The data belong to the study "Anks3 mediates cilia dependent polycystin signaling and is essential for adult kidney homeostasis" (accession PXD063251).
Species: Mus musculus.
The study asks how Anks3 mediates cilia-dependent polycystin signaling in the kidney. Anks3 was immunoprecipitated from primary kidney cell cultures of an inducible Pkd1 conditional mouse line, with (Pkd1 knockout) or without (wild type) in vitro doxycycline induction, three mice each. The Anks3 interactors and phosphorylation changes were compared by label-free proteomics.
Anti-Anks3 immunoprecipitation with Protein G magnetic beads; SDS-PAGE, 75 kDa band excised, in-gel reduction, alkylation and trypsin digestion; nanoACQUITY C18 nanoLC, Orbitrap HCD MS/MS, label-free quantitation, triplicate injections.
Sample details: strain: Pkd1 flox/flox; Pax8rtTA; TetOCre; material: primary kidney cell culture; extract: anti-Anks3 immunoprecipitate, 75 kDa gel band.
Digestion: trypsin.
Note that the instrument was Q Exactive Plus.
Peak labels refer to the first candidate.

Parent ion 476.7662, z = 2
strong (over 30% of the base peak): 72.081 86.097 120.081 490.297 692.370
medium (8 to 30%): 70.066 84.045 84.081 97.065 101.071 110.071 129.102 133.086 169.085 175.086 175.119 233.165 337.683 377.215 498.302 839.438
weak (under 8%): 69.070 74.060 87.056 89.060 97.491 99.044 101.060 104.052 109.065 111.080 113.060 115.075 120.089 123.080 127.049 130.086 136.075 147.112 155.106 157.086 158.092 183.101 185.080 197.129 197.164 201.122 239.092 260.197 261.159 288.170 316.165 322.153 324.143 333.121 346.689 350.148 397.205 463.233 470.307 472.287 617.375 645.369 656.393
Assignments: 175.119 is y1, 377.215 is y3, 490.297 is y4, 692.370 is y5, 346.689 is y5(2+), 839.438 is y6, 261.159 is b2, 463.233 is b3, 158.092 is y1-NH3, 472.287 is y4-H2O, 337.683 is y5-H2O(2+), 233.165 is a2, 288.170 is internal-W(+15.99)L-CO, 316.165 is internal-W(+15.99)L, 322.153 is internal-FW(+15.99)-CO, 350.148 is internal-FW(+15.99), 74.060 is imm. T, 86.097 is imm. L/I, 120.081 is imm. F
Proposed peptide: IFW(+15.99)LTTR
Confidence in the match: 0.90
Lower-ranked matches: none close
PTMs: oxidation on W3; Monoisotopic mass: 951.5178 Da; Precursor mass error: +0.0 ppm; Bond coverage: 5 of 6; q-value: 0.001; Observed mass: 951.518 Da; Residues the ladder does not order: none